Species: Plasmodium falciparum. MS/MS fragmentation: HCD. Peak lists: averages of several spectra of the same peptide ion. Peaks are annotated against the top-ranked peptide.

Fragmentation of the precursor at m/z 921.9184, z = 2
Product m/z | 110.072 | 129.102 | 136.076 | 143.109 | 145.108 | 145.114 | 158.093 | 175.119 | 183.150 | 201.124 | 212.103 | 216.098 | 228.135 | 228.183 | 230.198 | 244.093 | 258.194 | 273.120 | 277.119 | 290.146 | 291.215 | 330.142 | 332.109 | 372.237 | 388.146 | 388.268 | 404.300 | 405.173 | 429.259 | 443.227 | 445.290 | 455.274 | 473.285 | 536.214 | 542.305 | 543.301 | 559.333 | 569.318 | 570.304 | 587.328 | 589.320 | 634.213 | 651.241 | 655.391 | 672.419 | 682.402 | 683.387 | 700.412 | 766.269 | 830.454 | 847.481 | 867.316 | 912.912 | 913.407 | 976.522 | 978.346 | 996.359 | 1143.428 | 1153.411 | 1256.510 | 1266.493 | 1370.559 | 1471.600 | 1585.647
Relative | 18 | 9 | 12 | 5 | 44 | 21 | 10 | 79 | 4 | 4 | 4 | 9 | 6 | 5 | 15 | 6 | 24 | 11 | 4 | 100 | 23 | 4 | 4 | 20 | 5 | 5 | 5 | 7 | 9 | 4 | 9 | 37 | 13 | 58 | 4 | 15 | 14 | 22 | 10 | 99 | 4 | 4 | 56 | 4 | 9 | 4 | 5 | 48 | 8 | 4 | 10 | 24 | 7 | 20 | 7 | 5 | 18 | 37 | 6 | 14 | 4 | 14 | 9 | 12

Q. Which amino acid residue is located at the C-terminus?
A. Arginine, symbol R.

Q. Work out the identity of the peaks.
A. 175.119: y1 | 290.146: y2 | 405.173: y3 | 536.214: y4 | 651.241: y5 | 766.269: y6 | 867.316: y7 | 996.359: y8 | 1143.428: y9 | 1256.510: y10 | 1370.559: y11 | 1471.600: y12 | 1585.647: y13 | 258.194: b1 | 372.237: b2 | 473.285: b3 | 587.328: b4 | 700.412: b5 | 847.481: b6 | 976.522: b7 | 158.093: y1-17 | 273.120: y2-17 | 388.146: y3-17 | 634.213: y5-17 | 978.346: y8-18 | 455.274: b3-18 | 569.318: b4-18 | 570.304: b4-17 | 682.402: b5-18 | 683.387: b5-17 | 830.454: b6-17 | 230.198: a1 | 445.290: a3 | 559.333: a4 | 672.419: a5 | 912.912: precursor-18^2+ | 913.407: precursor-17^2+ | 216.098: NT internal | 228.135: NI internal | 277.119: FE internal | 330.142: NTN internal | 332.109: TDD internal | 443.227: NTNI internal | 145.108: intact tag

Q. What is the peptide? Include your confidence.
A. [+144.1021]-INTNIFETDDMDDR
Assignment confidence: 0.99
Other contenders: nothing close

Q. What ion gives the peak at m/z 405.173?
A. At m/z 405.173: y3, corresponding to the last 3 residues (DDR), charge 1+.

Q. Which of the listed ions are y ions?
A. y1, y2, y3, y4, y5, y6, y7, y8, y9, y10, y11, y12 and y13.

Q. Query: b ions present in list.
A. b1, b2, b3, b4, b5, b6 and b7.